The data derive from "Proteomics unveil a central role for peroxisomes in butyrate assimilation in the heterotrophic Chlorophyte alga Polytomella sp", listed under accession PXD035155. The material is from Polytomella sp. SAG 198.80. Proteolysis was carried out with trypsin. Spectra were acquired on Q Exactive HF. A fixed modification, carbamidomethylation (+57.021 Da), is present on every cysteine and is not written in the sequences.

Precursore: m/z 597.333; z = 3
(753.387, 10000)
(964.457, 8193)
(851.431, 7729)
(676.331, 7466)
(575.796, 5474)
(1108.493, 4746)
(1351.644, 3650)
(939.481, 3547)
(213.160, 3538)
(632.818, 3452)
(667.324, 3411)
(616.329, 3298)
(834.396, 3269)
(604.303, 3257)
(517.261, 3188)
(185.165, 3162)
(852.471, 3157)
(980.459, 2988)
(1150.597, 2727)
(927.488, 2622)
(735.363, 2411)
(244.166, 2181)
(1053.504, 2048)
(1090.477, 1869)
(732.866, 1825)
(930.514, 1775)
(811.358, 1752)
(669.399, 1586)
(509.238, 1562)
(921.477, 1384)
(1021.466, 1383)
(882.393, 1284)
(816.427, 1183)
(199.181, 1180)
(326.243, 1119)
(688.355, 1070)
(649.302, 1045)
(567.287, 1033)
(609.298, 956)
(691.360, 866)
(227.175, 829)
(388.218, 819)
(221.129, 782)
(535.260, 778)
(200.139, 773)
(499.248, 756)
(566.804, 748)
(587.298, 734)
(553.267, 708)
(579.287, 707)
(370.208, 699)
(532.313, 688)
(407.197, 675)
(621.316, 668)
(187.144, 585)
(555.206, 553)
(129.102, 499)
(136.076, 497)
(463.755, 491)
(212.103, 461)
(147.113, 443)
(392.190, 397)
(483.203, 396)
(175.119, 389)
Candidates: {"VIILSGGPNSVHVEGSPK": 0.99}
Elemental formula: C79H132N22O25
Calculated mass: 1788.9734 Da
Intensity explained: 53%
Measured neutral mass: 1788.977 Da
Stretches of unproven order: V1-I2, P8-N9, S10-V11, G15-S16
Ions assigned: y1-H2O at 129.102, y1 at 147.113, a2 at 185.165, int(II-CO) at 199.181, int(PN) at 212.103, b2 at 213.160, int(II) at 227.175, y2 at 244.166, b3 at 326.243, y4-H2O at 370.208, y4 at 388.218, y5-H2O at 499.248, y5 at 517.261, int(PNSVH) at 535.260, y11-NH3^2 at 567.287, y11^2 at 575.796, y12^2 at 604.303, y6 at 616.329, y13^2 at 632.818, y14-H2O^2 at 667.324, y14^2 at 676.331, y15^2 at 732.866, y7 at 753.387, y9-H2O at 921.477, y9 at 939.481, y11 at 1150.597, y14 at 1351.644